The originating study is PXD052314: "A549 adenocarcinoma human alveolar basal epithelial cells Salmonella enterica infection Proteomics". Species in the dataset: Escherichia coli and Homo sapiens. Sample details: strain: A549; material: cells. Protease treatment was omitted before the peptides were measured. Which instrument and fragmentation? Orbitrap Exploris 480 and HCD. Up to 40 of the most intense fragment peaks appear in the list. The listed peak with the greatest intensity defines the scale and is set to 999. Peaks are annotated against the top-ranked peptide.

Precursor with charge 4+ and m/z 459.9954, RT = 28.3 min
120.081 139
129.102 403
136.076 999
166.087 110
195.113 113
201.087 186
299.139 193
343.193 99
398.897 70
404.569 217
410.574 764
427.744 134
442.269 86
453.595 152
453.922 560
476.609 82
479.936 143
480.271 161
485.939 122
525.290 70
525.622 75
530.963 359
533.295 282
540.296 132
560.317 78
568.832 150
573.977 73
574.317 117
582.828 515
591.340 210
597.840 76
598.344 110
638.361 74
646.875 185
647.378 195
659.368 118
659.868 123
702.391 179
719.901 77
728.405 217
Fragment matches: [(427.744, "b8(2+)"), (533.295, "b10(2+)"), (582.828, "b11(2+)"), (646.875, "b12(2+)"), (728.405, "b13(2+)"), (485.939, "b13(3+)"), (540.296, "b14(3+)"), (201.087, "y2-H2O"), (195.113, "b2-H2O"), (574.317, "b11-NH3(2+)"), (638.361, "b12-NH3(2+)"), (719.901, "b13-NH3(2+)"), (136.076, "Imm-Y"), (647.378, "b12(2+) M+1")]
Match: [+42.0106]-AVRKKDGGPNVKYYEA
Match probability: 90%
Mods: acetylation on the N-terminus
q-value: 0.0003
From protein: SWI/SNF complex subunit SMARCC2 (SMARCC2, Q8TAQ2)
Residues: 2-17
Neutral mass: 1835.952 Da
Stretches of unproven order: A1-G8, P9-N10, E15-A16